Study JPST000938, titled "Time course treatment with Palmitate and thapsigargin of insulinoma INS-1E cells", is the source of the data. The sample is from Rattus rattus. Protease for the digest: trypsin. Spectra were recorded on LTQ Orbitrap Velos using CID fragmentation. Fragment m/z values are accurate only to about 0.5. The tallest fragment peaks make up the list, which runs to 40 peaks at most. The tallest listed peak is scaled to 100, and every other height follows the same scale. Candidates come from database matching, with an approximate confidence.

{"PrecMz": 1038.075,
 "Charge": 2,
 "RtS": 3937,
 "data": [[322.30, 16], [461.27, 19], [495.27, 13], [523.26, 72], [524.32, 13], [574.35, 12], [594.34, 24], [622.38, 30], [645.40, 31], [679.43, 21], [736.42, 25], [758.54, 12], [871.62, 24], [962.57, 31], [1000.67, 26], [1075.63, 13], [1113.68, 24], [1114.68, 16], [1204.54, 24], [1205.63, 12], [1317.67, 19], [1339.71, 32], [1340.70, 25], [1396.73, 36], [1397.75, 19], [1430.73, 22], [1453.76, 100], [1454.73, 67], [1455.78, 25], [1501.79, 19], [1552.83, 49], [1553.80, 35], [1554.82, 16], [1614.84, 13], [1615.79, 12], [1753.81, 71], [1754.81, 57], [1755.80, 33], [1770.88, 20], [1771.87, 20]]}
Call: (itraq8)-W(diox)VGGPEIELIAIATGGR [0.90]
Molecular formula: C86[13C]7H151N24[15N]O28 | Monoisotopic mass: 2074.1366 Da | Matched intensity: 78% | Backbone bonds with an ion: 11 of 16 | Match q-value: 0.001
Ions assigned: [(1453.76, "y15"), (523.26, "b1"), (1454.73, "y15 13C"), (1552.83, "y16"), (1396.73, "y14"), (1553.80, "y16 13C"), (1339.71, "y13"), (962.57, "b6"), (645.40, "y7"), (622.38, "b2"), (1000.67, "y10"), (736.42, "b4"), (1340.70, "y13 13C"), (1113.68, "y11"), (1204.54, "b8"), (871.62, "y9"), (594.34, "a2"), (1430.73, "b10"), (679.43, "b3"), (1317.67, "b9"), (1397.75, "y14 13C"), (461.27, "y5"), (1501.79, "b11"), (1114.68, "y11 13C"), (1075.63, "b7"), (495.27, "a1"), (1614.84, "b12"), (524.32, "b1 13C"), (1205.63, "b8 13C"), (758.54, "y8"), (574.35, "y6"), (1615.79, "b12 13C")]